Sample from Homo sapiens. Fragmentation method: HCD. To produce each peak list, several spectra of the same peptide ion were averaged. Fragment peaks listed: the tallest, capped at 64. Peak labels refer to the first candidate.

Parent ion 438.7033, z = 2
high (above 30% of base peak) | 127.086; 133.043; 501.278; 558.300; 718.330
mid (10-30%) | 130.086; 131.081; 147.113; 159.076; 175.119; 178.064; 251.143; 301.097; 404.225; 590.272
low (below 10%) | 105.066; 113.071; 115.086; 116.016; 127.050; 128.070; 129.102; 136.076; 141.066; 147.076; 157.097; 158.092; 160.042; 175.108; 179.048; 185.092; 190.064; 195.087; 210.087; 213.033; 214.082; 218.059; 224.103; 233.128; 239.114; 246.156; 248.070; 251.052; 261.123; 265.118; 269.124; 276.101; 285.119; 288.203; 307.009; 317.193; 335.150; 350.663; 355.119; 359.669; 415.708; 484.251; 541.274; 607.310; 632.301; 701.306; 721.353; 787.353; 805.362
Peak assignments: y1 +R at 175.119, y2 +A at 246.156, y3 +A at 317.193, y4 +S at 404.225, y5 +P at 501.278, y5++ at 251.143, y6 +G at 558.300, y7 +C[Carbamidomethyl] at 718.330, y7++ at 359.669, y8 +S at 805.362, b2 +AS at 159.076, y1-NH3 at 158.092, y5-NH3 at 484.251, y6-NH3 at 541.274, y7-NH3 at 701.306, y7-H2O++ at 350.663, y8-H2O at 787.353, b2-H2O at 141.066, b3-H2O at 301.097, a2 at 131.081, internal-PS-CO at 157.097, internal-PS at 185.092, internal-C[Carbamidomethyl]G-CO at 190.064, internal-C[Carbamidomethyl]G at 218.059, internal-SC[Carbamidomethyl] at 248.070, immonium C(cam) at 133.043
Rank 1: ASC[Carbamidomethyl]GPSAAR
Confidence in the match: 99%
Intensity explained: 61%
Source protein: Keratin, type I cuticular Ha5 (KRT35, Q92764)
Location: 430-438
Order not shown by the fragments: none